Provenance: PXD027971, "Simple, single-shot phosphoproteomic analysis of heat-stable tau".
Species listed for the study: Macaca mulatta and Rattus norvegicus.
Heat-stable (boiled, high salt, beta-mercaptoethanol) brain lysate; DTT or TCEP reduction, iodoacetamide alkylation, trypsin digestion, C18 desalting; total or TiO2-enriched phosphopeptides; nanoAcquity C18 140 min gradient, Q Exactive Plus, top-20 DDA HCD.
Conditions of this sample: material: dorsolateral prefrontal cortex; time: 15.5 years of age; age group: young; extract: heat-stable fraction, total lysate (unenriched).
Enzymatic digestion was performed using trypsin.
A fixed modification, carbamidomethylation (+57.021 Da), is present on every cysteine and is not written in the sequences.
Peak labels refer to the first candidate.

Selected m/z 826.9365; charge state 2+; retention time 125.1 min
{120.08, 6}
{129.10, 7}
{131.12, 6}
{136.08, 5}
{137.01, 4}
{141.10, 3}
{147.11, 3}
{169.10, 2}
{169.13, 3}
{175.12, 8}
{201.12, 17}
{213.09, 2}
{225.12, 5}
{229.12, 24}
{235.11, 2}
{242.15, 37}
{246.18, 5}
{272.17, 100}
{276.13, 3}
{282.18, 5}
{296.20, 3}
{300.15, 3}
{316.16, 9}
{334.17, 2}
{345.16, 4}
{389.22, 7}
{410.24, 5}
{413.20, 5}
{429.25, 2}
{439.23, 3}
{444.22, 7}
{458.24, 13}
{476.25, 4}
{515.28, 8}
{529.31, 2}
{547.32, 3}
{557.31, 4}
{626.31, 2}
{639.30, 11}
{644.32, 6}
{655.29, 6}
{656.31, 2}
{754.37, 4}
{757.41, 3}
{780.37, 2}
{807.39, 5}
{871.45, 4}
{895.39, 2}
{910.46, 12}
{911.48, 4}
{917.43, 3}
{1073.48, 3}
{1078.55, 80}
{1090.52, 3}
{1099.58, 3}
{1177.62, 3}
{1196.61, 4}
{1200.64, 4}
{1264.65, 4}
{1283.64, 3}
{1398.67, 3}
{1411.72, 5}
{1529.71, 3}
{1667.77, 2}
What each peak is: 175.12 = y_1, 272.17 = y_2, 910.46 = y_8, 1078.55 = y_10, 1177.62 = y_11, 1264.65 = y_12, 1411.72 = y_13, 242.15 = b_2, 389.22 = b_3, 476.25 = b_4, 225.12 = b_2-NH3, 458.24 = b_4-H2O, 557.31 = b_5-H2O, 141.10 = int(PA-CO), 169.10 = int(PA), 201.12 = int(LD-CO), 213.09 = int(DP), 229.12 = int(LD), 235.11 = int(FS), 276.13 = int(QF), 316.16 = int(FSV-H2O), 334.17 = int(FSV), 639.30 = int(PPSQ(deam)LD), 120.08 = Imm-F
Rank 1: IQFSVPAPPSQ(deam)LDPR
Chance of being right: 0.90
Chemical formula: C75H117N19O23; Monoisotopic mass: 1651.8570 Da; Bonds covered: 7 of 14; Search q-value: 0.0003; Stretches of unproven order: I1-Q2, P6-A7, P8-D13